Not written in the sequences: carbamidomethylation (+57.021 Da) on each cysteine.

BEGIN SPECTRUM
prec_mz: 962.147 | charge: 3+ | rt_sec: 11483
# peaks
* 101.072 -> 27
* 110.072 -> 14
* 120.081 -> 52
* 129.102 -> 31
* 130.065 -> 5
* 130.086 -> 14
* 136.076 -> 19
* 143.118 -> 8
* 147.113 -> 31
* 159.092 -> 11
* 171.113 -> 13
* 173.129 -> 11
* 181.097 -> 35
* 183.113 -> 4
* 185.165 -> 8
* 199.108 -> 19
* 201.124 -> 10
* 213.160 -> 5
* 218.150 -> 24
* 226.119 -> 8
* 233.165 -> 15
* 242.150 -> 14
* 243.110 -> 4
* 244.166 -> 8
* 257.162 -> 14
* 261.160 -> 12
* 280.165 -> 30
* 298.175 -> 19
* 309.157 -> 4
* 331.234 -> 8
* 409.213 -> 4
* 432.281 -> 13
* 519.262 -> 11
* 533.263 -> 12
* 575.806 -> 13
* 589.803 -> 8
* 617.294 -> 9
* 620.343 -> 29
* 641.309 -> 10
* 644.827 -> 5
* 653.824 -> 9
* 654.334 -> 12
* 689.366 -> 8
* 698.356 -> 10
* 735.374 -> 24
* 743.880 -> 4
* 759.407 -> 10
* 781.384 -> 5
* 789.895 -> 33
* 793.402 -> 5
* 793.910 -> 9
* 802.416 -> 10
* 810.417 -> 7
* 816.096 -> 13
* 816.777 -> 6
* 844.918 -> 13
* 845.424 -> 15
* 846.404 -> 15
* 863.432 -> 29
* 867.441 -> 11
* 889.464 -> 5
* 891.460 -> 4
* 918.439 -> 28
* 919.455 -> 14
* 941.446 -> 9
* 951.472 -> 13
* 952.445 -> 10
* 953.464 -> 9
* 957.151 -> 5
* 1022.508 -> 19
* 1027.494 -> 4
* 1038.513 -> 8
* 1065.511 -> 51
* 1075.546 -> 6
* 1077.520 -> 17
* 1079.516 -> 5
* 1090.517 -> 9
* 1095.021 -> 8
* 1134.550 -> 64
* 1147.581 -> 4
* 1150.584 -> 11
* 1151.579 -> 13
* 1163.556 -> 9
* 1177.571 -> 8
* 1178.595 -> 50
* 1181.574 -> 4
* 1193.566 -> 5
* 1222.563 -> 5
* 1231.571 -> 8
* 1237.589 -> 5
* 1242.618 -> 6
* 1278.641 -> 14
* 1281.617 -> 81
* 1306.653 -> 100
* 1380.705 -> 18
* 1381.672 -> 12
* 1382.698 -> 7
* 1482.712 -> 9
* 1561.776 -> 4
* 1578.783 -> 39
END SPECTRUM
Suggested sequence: GGGIAADRGYFIQPTVFGDVQDGMTIAK 0.99
Molecular formula: C128H198N34O40S
Calculated monoisotopic mass: 2883.4225 Da
Matched intensity: 72%
Protein match: Aldehyde dehydrogenase, mitochondrial (ALDH2, P05091)
Protein positions: 387-414
Organism: Homo sapiens
Precursor neutral mass: 2883.419 Da
Matched peaks: {"y(1)": 147.113, "y(2)": 218.150, "y(3)": 331.234, "y(4)": 432.281, "y(6)": 620.343, "y(7)": 735.374, "y(8)": 863.432, "y(10)": 1077.520, "y(11)": 1134.550, "y(12)": 1281.617, "y(12)^2+": 641.309, "y(15)": 1578.783, "y(15)^2+": 789.895, "b(8)": 698.356, "b(10)": 918.439, "b(11)": 1065.511, "b(11)^2+": 533.263, "b(12)": 1178.595, "b(12)^2+": 589.803, "b(13)": 1306.653, "b(13)^2+": 653.824, "b(16)^2+": 802.416, "b(21)^2+": 1075.546, "y(1)-H2O": 129.102, "y(1)-NH3": 130.086, "y(2)-NH3": 201.124, "y(8)-H2O": 845.424, "y(8)-NH3": 846.404, "y(15)-NH3^2+": 781.384, "y(16)-H2O^2+": 844.918, "b(13)-H2O^2+": 644.827, "b(15)-H2O^2+": 743.880, "b(16)-H2O^2+": 793.402, "b(16)-NH3^2+": 793.910, "b(17)-NH3^2+": 867.441, "b(19)-NH3^2+": 953.464, "internal GI-CO": 143.118, "internal GI": 171.113, "internal PT-H2O": 181.097, "internal PT": 199.108, "internal QP": 226.119, "internal FI-CO": 233.165, "internal IQ": 242.150, "internal FI": 261.160, "internal PTV-H2O": 280.165, "internal PTV": 298.175, "internal PTVFGD": 617.294, "Q immonium": 101.072, "F immonium": 120.081, "Y immonium": 136.076}

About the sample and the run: Sample: Homo sapiens. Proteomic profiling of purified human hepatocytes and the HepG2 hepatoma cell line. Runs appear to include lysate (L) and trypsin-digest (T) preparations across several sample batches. Experimental condition: method: Q Exactive, LC-MS/MS. The data were collected using HCD fragmentation.